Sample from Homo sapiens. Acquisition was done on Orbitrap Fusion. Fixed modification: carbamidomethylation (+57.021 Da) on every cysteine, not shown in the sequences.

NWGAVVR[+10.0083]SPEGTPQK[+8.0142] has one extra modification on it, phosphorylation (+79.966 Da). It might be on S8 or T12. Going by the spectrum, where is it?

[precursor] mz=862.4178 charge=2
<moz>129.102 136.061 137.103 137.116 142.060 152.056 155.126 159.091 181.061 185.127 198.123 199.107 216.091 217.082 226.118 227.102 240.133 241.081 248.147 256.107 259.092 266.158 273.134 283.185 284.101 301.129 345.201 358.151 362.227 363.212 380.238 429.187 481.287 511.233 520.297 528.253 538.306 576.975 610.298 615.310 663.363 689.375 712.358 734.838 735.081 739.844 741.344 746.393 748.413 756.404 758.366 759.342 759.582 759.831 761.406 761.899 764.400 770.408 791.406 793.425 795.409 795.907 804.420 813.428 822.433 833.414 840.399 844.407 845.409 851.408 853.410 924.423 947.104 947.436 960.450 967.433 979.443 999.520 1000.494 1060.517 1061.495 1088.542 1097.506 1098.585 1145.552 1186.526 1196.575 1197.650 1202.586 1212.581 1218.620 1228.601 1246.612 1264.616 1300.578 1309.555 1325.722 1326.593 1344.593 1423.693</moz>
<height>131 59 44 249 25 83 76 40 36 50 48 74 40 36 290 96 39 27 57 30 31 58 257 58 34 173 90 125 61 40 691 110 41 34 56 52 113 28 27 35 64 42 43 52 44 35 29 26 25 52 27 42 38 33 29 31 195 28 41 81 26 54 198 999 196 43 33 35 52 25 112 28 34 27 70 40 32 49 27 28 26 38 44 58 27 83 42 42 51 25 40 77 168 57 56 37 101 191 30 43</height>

S8 bears the modification, and the peptide is NWGAVVR[+10.0083]S[+79.9663]PEGTPQK[+8.0142]. Fits S8, not T12: y5+ at 538.306, y7+ at 764.400 and b10+ at 1186.526.

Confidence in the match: firm, 99%
Assignments:
y1-H2O+: 137.116
y1+: 155.126
imm W: 159.091
internal-PQ-CO: 198.123
internal-TP: 199.107
internal-PQ: 226.118
internal-PE: 227.102
y2-NH3+: 266.158
a2+: 273.134
y2+: 283.185
b2-NH3+: 284.101
b2+: 301.129
b3+: 358.151
y3-H2O+: 362.227
y3-NH3+: 363.212
y3+: 380.238
b4+: 429.187
y4+: 481.287
b5-NH3+: 511.233
y5-H2O+: 520.297
b5+: 528.253
y5+: 538.306
b6-NH3+: 610.298
y13-H3PO4++: 663.363
y13++: 712.358
y7-H2O+: 746.393
y14-H3PO4++: 756.404
y7+: 764.400
b7+: 793.425
prec-H3PO4++: 813.428
y8-H3PO4+: 833.414
prec-H2O++: 853.410
b10-H3PO4+: 1088.542
y9+: 1097.506
b10+: 1186.526
y10+: 1196.575
b12-H3PO4+: 1246.612
y13-H3PO4+: 1325.722
b12-H2O+: 1326.593
b12+: 1344.593
y13+: 1423.693